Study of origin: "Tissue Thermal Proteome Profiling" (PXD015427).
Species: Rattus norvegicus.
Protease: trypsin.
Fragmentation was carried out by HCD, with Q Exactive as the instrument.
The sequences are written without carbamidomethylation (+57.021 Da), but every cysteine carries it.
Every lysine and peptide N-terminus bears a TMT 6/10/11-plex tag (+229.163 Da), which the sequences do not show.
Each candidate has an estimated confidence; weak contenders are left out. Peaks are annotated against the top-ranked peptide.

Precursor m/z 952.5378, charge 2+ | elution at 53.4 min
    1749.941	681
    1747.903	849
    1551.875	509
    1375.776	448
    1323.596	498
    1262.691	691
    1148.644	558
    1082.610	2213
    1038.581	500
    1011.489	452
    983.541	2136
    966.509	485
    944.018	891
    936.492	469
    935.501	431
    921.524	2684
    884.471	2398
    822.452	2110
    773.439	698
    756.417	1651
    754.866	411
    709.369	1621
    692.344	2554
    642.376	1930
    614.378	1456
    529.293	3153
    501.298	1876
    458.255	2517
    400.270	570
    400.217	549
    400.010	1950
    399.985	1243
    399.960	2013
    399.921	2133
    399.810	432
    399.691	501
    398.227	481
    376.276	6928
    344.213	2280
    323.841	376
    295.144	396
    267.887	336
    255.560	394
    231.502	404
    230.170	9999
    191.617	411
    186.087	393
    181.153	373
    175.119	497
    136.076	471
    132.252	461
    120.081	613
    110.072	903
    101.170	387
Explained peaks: 376.276: y1+, 709.369: y3+, 822.452: y4+, 921.524: y5+, 1148.644: y7+, 1262.691: y8+, 1375.776: y9+, 344.213: b1+, 458.255: b2+, 529.293: b3+, 642.376: b4+, 756.417: b5+, 884.471: b6+, 983.541: b7+, 1082.610: b8+, 692.344: y3-NH3+, 966.509: b7-NH3+, 501.298: a3+, 614.378: a4+, 944.018: precursor-NH3++, 186.087: internal-NA, 230.170: tag ion
Shortlist:
  NNALNQVVLW(+31.99)DK	90%
Modified residues: dioxidation on W10 | Bond coverage: 10 of 11 | Order not shown by the fragments: W10-D11